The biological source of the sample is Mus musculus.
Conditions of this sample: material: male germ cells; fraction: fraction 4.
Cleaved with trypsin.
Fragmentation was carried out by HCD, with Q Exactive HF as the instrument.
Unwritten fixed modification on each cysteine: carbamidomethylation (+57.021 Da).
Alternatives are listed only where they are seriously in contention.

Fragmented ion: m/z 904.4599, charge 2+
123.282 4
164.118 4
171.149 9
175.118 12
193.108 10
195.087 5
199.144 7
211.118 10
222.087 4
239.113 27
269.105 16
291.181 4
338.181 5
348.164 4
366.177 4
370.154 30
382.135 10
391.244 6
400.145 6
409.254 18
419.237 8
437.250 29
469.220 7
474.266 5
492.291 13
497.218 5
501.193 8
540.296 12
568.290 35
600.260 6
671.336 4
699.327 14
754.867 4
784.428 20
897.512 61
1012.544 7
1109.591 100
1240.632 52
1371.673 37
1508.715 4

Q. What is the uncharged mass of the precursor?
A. Mass (neutral) 1806.905 Da, computed as (m/z − 1.00728) × 2.

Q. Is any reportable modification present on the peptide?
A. Nope.

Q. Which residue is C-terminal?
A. It is arginine (R).

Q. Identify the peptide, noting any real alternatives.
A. VVTHMMPDLPNVGLER
Conf.: 0.99

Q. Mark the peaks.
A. a(2)+ 171.149, y(1)+ 175.118, b(2)+ 199.144, int TH-CO 211.118, int TH 239.113, int HM 269.105, int VTH 338.181, int THM 370.154, int HMM 400.145, a(4)+ 409.254, b(4)-H2O+ 419.237, b(4)+ 437.250, int VTHM 469.220, y(4)+ 474.266, int THMM 501.193, a(5)+ 540.296, b(5)+ 568.290, a(6)+ 671.336, b(6)+ 699.327, y(13)++ 754.867, y(7)+ 784.428, y(8)+ 897.512, y(9)+ 1012.544, y(10)+ 1109.591, y(11)+ 1240.632, y(12)+ 1371.673

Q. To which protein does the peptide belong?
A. Elongator complex protein 3 (Elp3, Q9CZX0), residues 281 to 296.

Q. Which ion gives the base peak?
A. m/z 1109.591 represents y(10)+, namely the last 10 residues (PDLPNVGLER), charge 1+.

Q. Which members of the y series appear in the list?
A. y1, y4, y7, y8, y9, y10, y11, y12 and y13.